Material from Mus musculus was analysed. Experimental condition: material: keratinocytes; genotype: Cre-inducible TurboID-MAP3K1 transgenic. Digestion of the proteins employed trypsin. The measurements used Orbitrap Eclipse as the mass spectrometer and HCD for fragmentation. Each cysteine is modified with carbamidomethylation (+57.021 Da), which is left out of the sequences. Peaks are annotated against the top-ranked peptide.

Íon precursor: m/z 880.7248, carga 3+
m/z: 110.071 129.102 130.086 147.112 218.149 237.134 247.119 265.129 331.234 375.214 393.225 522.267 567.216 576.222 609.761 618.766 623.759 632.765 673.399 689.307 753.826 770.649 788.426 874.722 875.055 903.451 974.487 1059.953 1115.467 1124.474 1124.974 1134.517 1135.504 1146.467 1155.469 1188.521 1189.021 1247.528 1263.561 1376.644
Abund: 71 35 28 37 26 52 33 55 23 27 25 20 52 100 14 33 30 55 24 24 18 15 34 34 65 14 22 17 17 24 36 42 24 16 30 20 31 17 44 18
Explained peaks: y1 (147.112), y2 (218.149), y3 (331.234), y6 (673.399), y7 (788.426), y8 (903.451), y9 (974.487), y10 (1134.517), y11 (1263.561), y12 (1376.644), y18++ (1059.953), y19++ (1124.474), y20++ (1188.521), b2 (265.129), b3 (393.225), b4 (522.267), b9++ (576.222), b10++ (632.765), b11++ (689.307), b12++ (753.826), b19++ (1155.469), b21++ (1247.528), y1-H2O (129.102), y1-NH3 (130.086), y19-H2O++ (1115.467), b2-H2O (247.119), b3-H2O (375.214), b9-H2O++ (567.216), b10-H2O++ (623.759), b19-H2O++ (1146.467), a2 (237.134), parent-H2O+++ (874.722), parent-NH3+++ (875.055), imm. H (110.071), y19++ isotope (1124.974), y20++ isotope (1189.021)
Potential peptides:
1. (fo)-VHKECCHGDLLECADDRADLAK (prob. 0.85)
Formula: C106H170N34O39S3
Mass error: -0.0 ppm
Matched intensity: 93%
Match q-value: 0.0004
Observed mass: 2639.153 Da